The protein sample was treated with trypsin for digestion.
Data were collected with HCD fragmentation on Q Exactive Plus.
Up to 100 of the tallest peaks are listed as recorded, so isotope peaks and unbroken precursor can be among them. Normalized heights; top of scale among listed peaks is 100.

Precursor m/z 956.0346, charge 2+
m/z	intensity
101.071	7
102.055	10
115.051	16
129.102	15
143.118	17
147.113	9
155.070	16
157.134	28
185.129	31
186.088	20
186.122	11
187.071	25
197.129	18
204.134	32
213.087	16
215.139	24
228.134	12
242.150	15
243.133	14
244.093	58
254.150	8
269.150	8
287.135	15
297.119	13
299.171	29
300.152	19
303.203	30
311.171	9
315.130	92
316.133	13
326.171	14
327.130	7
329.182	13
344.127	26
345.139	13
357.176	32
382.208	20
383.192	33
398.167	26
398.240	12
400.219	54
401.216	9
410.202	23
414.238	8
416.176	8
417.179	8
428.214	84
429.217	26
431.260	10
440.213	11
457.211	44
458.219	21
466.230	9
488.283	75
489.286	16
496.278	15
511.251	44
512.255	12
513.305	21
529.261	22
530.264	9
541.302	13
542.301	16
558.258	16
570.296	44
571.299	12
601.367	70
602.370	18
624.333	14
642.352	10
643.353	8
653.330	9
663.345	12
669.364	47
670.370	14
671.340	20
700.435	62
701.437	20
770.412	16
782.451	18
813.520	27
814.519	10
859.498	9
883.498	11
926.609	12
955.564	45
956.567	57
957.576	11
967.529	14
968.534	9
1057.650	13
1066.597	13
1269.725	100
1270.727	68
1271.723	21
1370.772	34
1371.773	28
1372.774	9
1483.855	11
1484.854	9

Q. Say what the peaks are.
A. 101.07 Q immonium; 102.06 E immonium; 129.10 y1-H2O; 147.11 y1; 157.13 a2; 185.13 b2; 186.09 int(AGG); 186.12 y2-H2O; 204.13 y2; 242.15 b3; 244.09 int(GGE); 299.17 b4; 303.20 y3; 315.13 int(AGGE); 316.13 int(AGGE) 13C; 344.13 int(PDM); 357.18 int(GGEI); 398.24 int(VLGQ); 400.22 a5; 410.20 b5-H2O; 414.24 y4-NH3; 428.21 b5; 429.22 b5 13C; 431.26 y4; 457.21 int(PDML); 458.22 int(PDML) 13C; 488.28 y5; 489.29 y5 13C; 513.31 a6; 541.30 b6; 570.30 int(PDMLI); 571.30 int(PDMLI) 13C; 601.37 y6; 602.37 y6 13C; 624.33 b7-H2O; 642.35 b7; 643.35 b7 13C; 669.36 int(PDMLIV); 670.37 int(PDMLIV) 13C; 700.44 y7; 701.44 y7 13C; 813.52 y8; 814.52 y8 13C; 926.61 y9; 1057.65 y10; 1269.73 y12; 1270.73 y12 13C; 1271.72 y12 13C2; 1370.77 y13; 1371.77 y13 13C; 1372.77 y13 13C2; 1483.86 y14; 1484.85 y14 13C

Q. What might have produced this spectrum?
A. IAGGEITPDMLIVLGQVGK (almost certain)

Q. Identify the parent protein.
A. Nitrite reductase large subunit (A1356_00385, A0AA91I5J4, Methylomonas koyamae), residues 570 to 588 (not unique: other genes encoding it, 1).